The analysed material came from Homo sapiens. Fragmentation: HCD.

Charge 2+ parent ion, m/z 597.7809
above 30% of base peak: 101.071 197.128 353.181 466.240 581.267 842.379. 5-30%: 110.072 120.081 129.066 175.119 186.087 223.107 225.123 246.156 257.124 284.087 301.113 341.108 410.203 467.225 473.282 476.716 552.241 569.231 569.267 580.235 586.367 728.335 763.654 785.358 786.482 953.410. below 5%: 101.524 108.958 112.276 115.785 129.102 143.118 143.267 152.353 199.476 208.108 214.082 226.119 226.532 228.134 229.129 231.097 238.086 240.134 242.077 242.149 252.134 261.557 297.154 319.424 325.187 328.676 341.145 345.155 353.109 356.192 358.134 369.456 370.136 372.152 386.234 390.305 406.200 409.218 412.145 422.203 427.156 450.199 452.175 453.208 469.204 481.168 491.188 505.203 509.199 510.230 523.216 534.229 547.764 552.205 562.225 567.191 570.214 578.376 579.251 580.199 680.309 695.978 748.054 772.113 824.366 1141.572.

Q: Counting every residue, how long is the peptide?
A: Number of residues: 11.

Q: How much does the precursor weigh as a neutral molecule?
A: Using (m/z − 1.00728) × 2, the mass is 1193.547 Da.

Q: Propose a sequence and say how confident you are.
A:
#1 [Gln->pyro-Glu]-QLQGGFDGYAR: 99%

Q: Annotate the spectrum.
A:
175.12 → y1
246.16 → y2
409.22 → y3
466.24 → y4
581.27 → y5
728.34 → y6
785.36 → y7
842.38 → y8
225.12 → b2
353.18 → b3
410.20 → b4
467.23 → b5
229.13 → y2-NH3
824.37 → y8-H2O
953.41 → y9-NH3
476.72 → y9-H2O(2+)
450.20 → b5-NH3
197.13 → a2
325.19 → a3
186.09 → internal QG
242.15 → internal LQ
356.19 → internal LQGG
101.07 → Imm-Q
120.08 → Imm-F

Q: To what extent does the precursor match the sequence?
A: Against the calculated m/z of 597.7805, the error is +0.6 ppm.